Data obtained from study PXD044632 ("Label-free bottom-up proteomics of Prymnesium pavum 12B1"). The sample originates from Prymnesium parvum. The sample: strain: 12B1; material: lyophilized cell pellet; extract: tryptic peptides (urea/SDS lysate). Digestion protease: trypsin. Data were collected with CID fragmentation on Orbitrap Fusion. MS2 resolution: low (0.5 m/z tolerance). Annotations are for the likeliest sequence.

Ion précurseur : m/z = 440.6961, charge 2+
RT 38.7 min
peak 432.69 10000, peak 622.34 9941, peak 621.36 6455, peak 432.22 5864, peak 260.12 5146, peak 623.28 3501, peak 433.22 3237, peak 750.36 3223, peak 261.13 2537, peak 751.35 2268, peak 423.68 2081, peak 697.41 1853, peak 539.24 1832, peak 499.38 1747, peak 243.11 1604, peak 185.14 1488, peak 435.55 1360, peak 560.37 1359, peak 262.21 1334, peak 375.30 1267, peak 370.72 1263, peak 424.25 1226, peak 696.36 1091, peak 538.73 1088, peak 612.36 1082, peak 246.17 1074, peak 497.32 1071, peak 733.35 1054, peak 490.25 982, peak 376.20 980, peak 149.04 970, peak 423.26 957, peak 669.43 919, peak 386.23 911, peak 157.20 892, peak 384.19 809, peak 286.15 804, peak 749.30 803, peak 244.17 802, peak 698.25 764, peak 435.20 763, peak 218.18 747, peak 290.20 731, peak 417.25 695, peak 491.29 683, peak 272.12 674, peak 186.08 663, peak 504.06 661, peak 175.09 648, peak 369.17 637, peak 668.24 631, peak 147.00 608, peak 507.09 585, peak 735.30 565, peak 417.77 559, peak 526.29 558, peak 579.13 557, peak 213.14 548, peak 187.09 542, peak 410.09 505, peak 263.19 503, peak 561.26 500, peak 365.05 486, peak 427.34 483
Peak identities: {"y1": 147.00, "y3": 375.30, "y4": 490.25, "y5": 621.36, "y6": 749.30, "b2": 260.12, "b2-NH3": 243.11}
Suggested sequence: MQMDIDK (confidence 99%)
Modified residues: none; Monoisotopic mass: 879.3830 Da; Precursor error: -6.1 ppm; Matched intensity: 17%; Cleavages seen: 5 of 6; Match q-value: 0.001; Protein match: Pyruvate kinase (AB1Y20_000413, A0AB34K904); Protein positions: 372-378; Neutral mass: 879.378 Da